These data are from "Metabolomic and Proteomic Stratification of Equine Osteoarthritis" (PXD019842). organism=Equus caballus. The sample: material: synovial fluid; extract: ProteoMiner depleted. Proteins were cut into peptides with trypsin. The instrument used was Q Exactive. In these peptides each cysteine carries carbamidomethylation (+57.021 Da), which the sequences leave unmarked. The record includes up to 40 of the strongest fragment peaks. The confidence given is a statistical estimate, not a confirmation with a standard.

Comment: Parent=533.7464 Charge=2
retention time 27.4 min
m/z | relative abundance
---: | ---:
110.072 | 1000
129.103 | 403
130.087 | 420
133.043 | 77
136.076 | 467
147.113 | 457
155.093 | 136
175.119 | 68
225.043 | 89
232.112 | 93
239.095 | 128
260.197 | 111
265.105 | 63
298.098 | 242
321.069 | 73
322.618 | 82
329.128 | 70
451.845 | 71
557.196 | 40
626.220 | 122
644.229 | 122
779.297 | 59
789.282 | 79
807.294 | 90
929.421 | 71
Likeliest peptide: HCCVSYLK
Posterior probability: 99%
Molecular formula: C45H71N13O13S2
Calculated monoisotopic mass: 1065.4736 Da
Precursor error: +4.4 ppm
Explained intensity: 84%
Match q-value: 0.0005
Source protein: Fibulin-2 (FBLN2, F6YCN2)
Residues: 477-484
Neutral mass: 1065.478 Da
Annotation: 110.072 is imm H, 136.076 is imm Y, 147.113 is y1, 130.087 is y1-NH3, 129.103 is y1-H2O, 298.098 is b2, 626.220 is b5-H2O, 644.229 is b5, 260.197 is y2, 807.294 is b6, 322.618 is b5(2+), 789.282 is b6-H2O, 133.043 is imm C(cam), 321.069 is internal-CC, 929.421 is y7, 779.297 is a6, 557.196 is b4